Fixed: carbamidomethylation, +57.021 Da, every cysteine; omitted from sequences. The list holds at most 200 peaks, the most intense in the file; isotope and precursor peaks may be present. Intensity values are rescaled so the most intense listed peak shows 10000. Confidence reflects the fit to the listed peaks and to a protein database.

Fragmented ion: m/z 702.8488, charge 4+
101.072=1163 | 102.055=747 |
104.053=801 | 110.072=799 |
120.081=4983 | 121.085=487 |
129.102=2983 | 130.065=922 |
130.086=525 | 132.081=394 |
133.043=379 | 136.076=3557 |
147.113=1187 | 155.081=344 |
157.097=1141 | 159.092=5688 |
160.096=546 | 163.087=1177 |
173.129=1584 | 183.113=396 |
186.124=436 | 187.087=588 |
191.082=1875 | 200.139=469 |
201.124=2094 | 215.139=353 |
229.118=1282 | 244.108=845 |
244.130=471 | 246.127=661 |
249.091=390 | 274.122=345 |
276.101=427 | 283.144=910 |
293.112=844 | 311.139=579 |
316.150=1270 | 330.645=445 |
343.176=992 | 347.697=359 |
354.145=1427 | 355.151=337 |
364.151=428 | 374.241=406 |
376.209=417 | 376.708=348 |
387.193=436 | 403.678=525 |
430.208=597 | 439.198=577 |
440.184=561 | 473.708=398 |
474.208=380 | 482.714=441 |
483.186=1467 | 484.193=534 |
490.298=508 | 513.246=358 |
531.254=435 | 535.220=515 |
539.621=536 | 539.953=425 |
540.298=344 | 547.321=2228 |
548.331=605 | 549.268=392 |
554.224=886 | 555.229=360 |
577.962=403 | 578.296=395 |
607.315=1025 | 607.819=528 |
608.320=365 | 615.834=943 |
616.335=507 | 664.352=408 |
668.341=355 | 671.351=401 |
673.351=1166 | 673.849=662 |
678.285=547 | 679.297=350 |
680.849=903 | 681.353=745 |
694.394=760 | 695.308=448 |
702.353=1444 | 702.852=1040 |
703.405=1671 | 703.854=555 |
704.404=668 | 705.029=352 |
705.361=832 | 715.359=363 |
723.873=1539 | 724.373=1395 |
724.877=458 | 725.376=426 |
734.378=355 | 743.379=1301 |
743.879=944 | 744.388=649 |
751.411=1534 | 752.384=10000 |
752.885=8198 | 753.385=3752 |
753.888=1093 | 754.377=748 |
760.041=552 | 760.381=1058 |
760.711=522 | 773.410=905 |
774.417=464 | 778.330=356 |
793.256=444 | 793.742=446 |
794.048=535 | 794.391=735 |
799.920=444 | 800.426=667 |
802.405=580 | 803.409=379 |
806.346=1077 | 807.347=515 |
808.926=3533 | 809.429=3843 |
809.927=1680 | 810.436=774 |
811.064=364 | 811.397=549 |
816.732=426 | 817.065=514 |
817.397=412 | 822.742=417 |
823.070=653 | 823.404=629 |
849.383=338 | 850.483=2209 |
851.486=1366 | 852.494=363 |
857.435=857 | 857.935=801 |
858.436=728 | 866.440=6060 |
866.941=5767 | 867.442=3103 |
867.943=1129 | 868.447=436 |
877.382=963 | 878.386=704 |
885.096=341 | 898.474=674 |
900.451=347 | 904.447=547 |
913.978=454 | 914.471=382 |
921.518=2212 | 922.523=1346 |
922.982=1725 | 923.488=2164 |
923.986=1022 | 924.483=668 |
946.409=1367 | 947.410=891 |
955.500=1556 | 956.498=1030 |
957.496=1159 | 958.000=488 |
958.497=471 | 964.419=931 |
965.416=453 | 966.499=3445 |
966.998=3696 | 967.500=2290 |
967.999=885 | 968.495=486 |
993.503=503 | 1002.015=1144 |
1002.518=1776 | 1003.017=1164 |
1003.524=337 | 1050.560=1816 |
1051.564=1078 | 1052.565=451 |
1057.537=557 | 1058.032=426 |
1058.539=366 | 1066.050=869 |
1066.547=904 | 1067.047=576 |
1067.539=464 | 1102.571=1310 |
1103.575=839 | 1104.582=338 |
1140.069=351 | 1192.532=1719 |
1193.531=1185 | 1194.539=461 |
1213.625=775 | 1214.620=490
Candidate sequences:
  VGWSTM(+15.99)QASLDLGTDKFGFGFGGTGKK: 0.99
PTMs: oxidation on M6 | Calculated mass: 2807.3589 Da | Mass error: +2.6 ppm | Intensity explained: 73% | Source protein: ATP-dependent RNA helicase DDX1 (DDX1, Q92499) | Protein's organism: Homo sapiens | Neutral mass: 2807.366 Da | Stretches of unproven order: V1-G2, G23-K26
Marked peaks:
immonium Q 101.072
immonium M 104.053
immonium F 120.081
immonium F M+1 121.085
a2 129.102
y1-NH3 130.086
y1 147.113
b2 157.097
immonium W 159.092
immonium W M+1 160.096
int. SL-CO 173.129
y6^3 183.113
int. GK 186.124
int. SL 201.124
int. LD 229.118
int. GW 244.108
int. DK 244.130
int. TM(+15.99) 249.091
int. M(+15.99)Q 276.101
int. SLD 316.150
b3 343.176
y7^2 347.697
y8^2 376.209
y8^2 M+1 376.708
b4 430.208
y5 490.298
b5-H2O 513.246
b5 531.254
y16^3 539.621
y16^3 M+1 539.953
y6 547.321
y17^3 577.962
y17^3 M+1 578.296
y12-NH3^2 607.315
y12-NH3^2 M+1 607.819
y12-NH3^2 M+2 608.320
y12^2 615.834
y12^2 M+1 616.335
y20^3 668.341
y13^2 673.351
y13^2 M+1 673.849
b6 678.285
y7 694.394
parent^4 702.852
y14-NH3^2 715.359
y14^2 723.873
y14^2 M+1 724.373
y14^2 M+2 724.877
y14^2 M+3 725.376
y8-NH3 734.378
y15-H2O^2 743.379
y15-H2O^2 M+1 743.879
y8 751.411
y15^2 752.384
y15^2 M+1 752.885
y15^2 M+2 753.385
y15^2 M+3 753.888
y22^3 760.041
y22^3 M+1 760.381
y22^3 M+2 760.711
y16-H2O^2 799.920
y16-H2O^2 M+1 800.426
b7 806.346
b7 M+1 807.347
y16^2 808.926
y16^2 M+1 809.429
y16^2 M+2 809.927
y16^2 M+3 810.436
y24^3 822.742
y24^3 M+1 823.070
y24^3 M+2 823.404
y17-H2O^2 857.435
y17-H2O^2 M+1 857.935
y17-H2O^2 M+2 858.436
y17^2 866.440
y17^2 M+1 866.941
y17^2 M+2 867.442
y17^2 M+3 867.943
b8 877.382
b8 M+1 878.386
y9 898.474
y18-H2O^2 913.978
y18^2 922.982
y18^2 M+1 923.488
y18^2 M+2 923.986
y18^2 M+3 924.483
b9-H2O 946.409
b9-H2O M+1 947.410
y10 955.500
y10 M+1 956.498
y19-H2O^2 957.496
y19-H2O^2 M+1 958.000
y19-H2O^2 M+2 958.497
b9 964.419
b9 M+1 965.416
y19^2 966.499
y19^2 M+1 966.998
y19^2 M+2 967.500
y19^2 M+3 967.999
y20-NH3^2 993.503
y20^2 1002.015
y20^2 M+1 1002.518
y20^2 M+2 1003.017
y20^2 M+3 1003.524
y21-NH3^2 1057.537
y21-NH3^2 M+1 1058.032
y21-NH3^2 M+2 1058.539
y21^2 1066.050
y21^2 M+1 1066.547
y21^2 M+2 1067.047
y21^2 M+3 1067.539
y11 1102.571
y11 M+1 1103.575
y11 M+2 1104.582
b11 1192.532
b11 M+1 1193.531
b11 M+2 1194.539
y12-NH3 1213.625
y12-NH3 M+1 1214.620

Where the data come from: Origin (species): Homo sapiens. Sample conditions: strain: Jurkat; extract: K-GG peptide immunoprecipitation; method: SILAC triple labelling (light/medium/heavy), basic reversed-phase fractionation; fraction: basic reversed-phase fraction 4. The digestion used trypsin. Fragmentation = HCD.